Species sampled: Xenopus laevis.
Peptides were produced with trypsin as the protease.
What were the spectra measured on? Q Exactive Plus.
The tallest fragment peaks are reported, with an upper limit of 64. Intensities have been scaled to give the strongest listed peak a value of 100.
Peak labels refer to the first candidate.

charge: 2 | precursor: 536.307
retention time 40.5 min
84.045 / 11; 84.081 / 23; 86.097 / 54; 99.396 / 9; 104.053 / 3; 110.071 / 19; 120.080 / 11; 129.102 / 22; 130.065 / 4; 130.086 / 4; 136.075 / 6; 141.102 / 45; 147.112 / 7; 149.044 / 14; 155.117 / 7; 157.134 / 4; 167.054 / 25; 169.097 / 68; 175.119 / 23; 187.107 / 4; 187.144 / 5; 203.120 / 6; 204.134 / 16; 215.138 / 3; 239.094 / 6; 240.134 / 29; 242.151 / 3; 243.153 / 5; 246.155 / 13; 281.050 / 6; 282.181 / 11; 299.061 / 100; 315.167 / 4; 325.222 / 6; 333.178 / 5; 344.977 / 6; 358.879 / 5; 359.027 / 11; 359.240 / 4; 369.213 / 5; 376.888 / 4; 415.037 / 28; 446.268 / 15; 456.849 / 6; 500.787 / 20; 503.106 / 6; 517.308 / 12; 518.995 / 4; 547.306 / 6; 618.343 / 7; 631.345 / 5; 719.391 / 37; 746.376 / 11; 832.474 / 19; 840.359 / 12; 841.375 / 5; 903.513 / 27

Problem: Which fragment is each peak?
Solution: 147.112 = y1 +K | 204.134 = y2 +G | 333.178 = y3 +E | 547.306 = y5 +TL | 618.343 = y6 +A | 719.391 = y7 +T | 832.474 = y8 +I | 903.513 = y9 +A | 500.787 = y10++ +P | 169.097 = b2 +AP | 240.134 = b3 +A | 129.102 = y1-H2O | 130.086 = y1-NH3 | 187.107 = y2-NH3 | 315.167 = y3-H2O | 141.102 = a2 | 187.144 = int IT-CO | 215.138 = int IT | 282.181 = int PAI | 84.045 = imm(E-H2O) | 84.081 = imm(K-NH3) | 86.097 = imm(L/I)

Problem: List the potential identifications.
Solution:
1. APAITATLEGK [99%]

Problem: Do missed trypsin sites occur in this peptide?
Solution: It has none.